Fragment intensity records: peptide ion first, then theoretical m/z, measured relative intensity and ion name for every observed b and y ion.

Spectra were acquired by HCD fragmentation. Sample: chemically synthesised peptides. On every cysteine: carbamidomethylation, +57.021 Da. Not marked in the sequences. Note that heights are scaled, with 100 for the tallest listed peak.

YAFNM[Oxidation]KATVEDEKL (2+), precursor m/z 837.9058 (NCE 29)
235.108/84 <b2>;260.197/100 <y2>;382.176/21 <b3>;389.239/75 <y3>;496.219/22 <b4>;504.266/38 <y4>;590.300/6 <y10^2>;633.309/41 <y5>;643.254/14 <b5>;643.790/10 <b11^2>
647.321/20 <y11^2>;708.311/6 <b12^2>;720.856/53 <y12^2>;732.377/22 <y6>;756.374/20 <y13^2>;771.349/19 <b6>;772.359/27 <b13^2>;833.425/37 <y7>;842.387/24 <b7>;904.462/46 <y8>
943.434/19 <b8>;1032.557/28 <y9>;1042.503/25 <b9>;1171.545/17 <b10>;1179.593/14 <y10>;1286.572/39 <b11>;1293.635/16 <y11>;1415.615/38 <b12>;1440.704/9 <y12>

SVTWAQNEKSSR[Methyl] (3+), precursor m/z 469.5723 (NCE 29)
187.108/25 <b2>;189.135/4 <y1>;276.167/1 <y2>;363.199/11 <y3>;367.693/4 <y6^2>;431.723/10 <y7^2>;467.241/93 <y8^2>;491.294/10 <y4>;560.281/47 <y9^2>;610.805/100 <y10^2>
620.336/8 <y5>;660.339/1 <y11^2>;734.379/20 <y6>;862.438/15 <y7>;933.475/37 <y8>

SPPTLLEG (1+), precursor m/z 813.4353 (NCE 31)
185.092/54 <b2>;383.193/74 <b4>;496.277/84 <b5>;609.361/100 <b6>;726.403/65 <y7>;738.403/33 <b7>

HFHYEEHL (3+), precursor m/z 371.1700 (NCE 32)
132.102/40 <y1>;211.600/22 <b3^2>;269.161/50 <y2>;285.135/100 <b2>;293.132/6 <b4^2>;357.653/27 <b5^2>;398.203/13 <y3>;414.188/8 <y6^2>;422.194/41 <b3>;527.246/15 <y4>
585.257/7 <b4>;690.309/13 <y5>;714.299/14 <b5>;843.342/13 <b6>

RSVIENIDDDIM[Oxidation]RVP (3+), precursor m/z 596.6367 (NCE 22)
116.071/48 <y1>;215.139/2 <y2>;293.171/3 <b5^2>;316.183/3 <y5^2>;343.209/4 <b3>;350.193/11 <b6^2>;371.240/8 <y3>;406.735/21 <b7^2>;431.210/2 <y7^2>;456.293/13 <b4>
464.248/8 <b8^2>;488.724/2 <y8^2>;518.276/18 <y4>;521.762/3 <b9^2>;545.266/1 <y9^2>;579.275/7 <b10^2>;585.336/11 <b5>;631.360/6 <y5>;635.817/2 <b11^2>;699.378/49 <b6>
709.335/2 <b12^2>;746.387/6 <y6>;787.386/21 <b13^2>;812.462/10 <b7>;836.920/100 <b14^2>;861.413/15 <y7>;927.489/4 <b8>;976.440/16 <y8>;1042.516/1 <b9>;1157.543/6 <b10>

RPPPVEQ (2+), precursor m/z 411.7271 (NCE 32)
147.076/73 <y1>;224.637/8 <b4^2>;254.161/100 <b2>;274.171/5 <b5^2>;276.119/5 <y2>;338.692/8 <b6^2>;351.214/26 <b3>;448.267/2 <b4>;472.240/7 <y4>;547.335/67 <b5>
569.293/36 <y5>;676.378/67 <b6>